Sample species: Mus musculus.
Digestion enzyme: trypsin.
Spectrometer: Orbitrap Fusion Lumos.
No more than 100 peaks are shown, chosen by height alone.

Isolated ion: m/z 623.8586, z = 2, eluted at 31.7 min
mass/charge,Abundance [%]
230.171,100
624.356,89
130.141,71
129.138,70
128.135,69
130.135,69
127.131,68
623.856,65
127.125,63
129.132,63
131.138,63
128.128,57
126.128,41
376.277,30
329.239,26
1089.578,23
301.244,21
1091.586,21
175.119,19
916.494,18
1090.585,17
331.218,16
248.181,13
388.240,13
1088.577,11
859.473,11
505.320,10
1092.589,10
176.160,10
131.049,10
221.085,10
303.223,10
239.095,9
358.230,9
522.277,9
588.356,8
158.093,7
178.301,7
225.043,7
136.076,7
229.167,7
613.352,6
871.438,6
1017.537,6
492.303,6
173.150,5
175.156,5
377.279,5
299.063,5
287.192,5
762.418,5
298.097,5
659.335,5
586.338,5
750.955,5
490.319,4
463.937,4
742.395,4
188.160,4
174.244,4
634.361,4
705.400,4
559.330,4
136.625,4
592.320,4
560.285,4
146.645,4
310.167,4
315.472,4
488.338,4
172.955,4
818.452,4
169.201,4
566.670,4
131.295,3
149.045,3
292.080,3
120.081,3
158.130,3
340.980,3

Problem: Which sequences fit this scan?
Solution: [TMT6plex]-TGPGAEEK[TMT6plex] (99%)

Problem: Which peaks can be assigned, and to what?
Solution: reporter (126.128); reporter (127.125); reporter (127.131); reporter (128.128); reporter (128.135); reporter (129.132); reporter (129.138); reporter (130.135); reporter (130.141); reporter (131.138); tag ion (230.171); a1 (303.223); b1 (331.218); y1 (376.277); y1 13C (377.279); b2 (388.240); y2 (505.320); b5 (613.352); precursor++ (623.856); precursor++ 13C (624.356); y3 (634.361); y4 (705.400); b6 (742.395); y5 (762.418); y6 (859.473); b7 (871.438); y7 (916.494)

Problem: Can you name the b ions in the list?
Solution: b1, b2, b5, b6 and b7.